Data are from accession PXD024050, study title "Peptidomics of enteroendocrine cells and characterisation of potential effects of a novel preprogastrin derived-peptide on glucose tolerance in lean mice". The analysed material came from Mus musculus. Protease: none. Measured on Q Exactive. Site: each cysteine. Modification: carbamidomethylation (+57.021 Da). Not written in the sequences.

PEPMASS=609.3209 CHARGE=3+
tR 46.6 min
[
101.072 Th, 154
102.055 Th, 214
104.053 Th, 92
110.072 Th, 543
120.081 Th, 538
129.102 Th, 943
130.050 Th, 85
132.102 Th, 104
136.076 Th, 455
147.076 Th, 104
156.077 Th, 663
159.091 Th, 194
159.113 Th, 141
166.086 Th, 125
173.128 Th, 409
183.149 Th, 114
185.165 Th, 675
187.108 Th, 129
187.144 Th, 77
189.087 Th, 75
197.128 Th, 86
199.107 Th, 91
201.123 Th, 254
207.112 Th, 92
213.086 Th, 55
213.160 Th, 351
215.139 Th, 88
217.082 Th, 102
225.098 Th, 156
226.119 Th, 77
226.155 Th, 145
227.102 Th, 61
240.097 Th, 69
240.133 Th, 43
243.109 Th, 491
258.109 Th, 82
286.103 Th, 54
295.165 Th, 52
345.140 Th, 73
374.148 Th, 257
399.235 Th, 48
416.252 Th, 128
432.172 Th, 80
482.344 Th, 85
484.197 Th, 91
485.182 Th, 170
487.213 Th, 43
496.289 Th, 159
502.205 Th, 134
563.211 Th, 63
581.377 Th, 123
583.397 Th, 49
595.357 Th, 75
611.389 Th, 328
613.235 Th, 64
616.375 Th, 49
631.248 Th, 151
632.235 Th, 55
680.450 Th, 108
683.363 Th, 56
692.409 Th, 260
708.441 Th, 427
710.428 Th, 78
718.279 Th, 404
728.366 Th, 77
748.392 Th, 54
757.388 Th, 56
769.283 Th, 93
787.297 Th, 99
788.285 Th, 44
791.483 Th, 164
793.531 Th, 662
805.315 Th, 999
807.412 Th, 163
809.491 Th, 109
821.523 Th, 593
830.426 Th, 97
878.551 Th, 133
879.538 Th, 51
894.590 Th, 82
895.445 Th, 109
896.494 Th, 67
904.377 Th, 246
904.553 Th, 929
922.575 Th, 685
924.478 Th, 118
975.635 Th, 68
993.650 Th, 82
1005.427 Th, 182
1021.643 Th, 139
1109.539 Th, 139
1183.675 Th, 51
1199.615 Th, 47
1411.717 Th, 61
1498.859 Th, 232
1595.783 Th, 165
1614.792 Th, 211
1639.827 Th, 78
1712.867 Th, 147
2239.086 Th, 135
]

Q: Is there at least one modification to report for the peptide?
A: No, nothing to report.

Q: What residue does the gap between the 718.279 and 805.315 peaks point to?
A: The gap comes to 87.036. The residue that fits is serine (S), residue mass 87.032.

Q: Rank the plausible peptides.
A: IVLREPITVSSEQMSH
Certainty: 99%

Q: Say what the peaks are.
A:
156.077	y1
243.109	y2
374.148	y3
502.205	y4
631.248	y5
718.279	y6
805.315	y7
904.377	y8
1005.427	y9
807.412	y14^2
1712.867	y15
213.160	b2
482.344	b4
611.389	b5
708.441	b6
821.523	b7
922.575	b8
1021.643	b9
225.098	y2-18
484.197	y4-18
485.182	y4-17
613.235	y5-18
787.297	y7-18
788.285	y7-17
1595.783	y14-18
904.553	b8-18
185.165	a2
793.531	a7
993.650	a9
159.113	internal-VS-28
173.128	internal-TV-28
187.108	internal-VS
187.144	internal-IT-28
189.087	internal-SE-28
197.128	internal-IT-18
199.107	internal-EP-28
201.123	internal-TV
215.139	internal-IT
217.082	internal-SE
227.102	internal-EP
240.097	internal-EQ-18
258.109	internal-EQ
345.140	internal-SEQ
399.235	internal-LRE
432.172	internal-SSEQ
496.289	internal-LREP
101.072	immonium Q
102.055	immonium E
104.053	immonium M
110.072	immonium H

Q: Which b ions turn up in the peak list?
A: b2, b4, b5, b6, b7, b8 and b9.